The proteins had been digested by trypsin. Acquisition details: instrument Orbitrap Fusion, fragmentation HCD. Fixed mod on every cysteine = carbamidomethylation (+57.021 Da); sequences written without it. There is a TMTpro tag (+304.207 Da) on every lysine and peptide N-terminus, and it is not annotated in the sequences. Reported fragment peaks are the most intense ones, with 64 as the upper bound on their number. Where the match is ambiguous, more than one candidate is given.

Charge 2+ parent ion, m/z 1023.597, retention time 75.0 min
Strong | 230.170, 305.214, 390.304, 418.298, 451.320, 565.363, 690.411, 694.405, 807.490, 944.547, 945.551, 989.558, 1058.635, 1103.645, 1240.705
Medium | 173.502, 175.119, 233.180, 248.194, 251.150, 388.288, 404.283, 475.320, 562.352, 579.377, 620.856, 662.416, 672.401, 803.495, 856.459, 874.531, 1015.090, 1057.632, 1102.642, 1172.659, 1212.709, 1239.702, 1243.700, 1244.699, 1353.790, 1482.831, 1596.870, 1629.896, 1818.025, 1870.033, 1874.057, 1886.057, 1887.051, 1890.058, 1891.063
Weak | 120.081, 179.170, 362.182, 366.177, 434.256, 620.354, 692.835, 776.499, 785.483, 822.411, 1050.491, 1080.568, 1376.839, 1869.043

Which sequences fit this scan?
LGSQLADLHLENK [firm, 99%]

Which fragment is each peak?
{"tag ion": 305.214, "b7+": 989.558, "b1+": 418.298, "y1+": 451.320, "y3+": 694.405, "b4+": 690.411, "y2+": 565.363, "y4+": 807.490, "y6+ M+1": 1058.635, "y5+ M+1": 945.551, "y5+": 944.547, "b8+ M+1": 1103.645, "a1+": 390.304, "y6+": 1057.632, "b5+": 803.495, "b8+": 1102.642, "precursor-NH3++": 1015.090, "b2+": 475.320, "b6+": 874.531, "b9+": 1239.702, "b3+": 562.352, "a4+": 662.416, "internal LH": 251.150, "b9++ M+1": 620.856, "y7+": 1172.659, "y8+": 1243.700, "b4-H2O+": 672.401, "b5-H2O+": 785.483, "b9++": 620.354, "internal DLH": 366.177}

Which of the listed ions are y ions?
y1, y2, y3, y4, y5, y6, y7 and y8.

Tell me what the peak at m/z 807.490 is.
Ion: y4+. m/z: 807.490. Corresponds to the last 4 residues (LENK), charge 1+.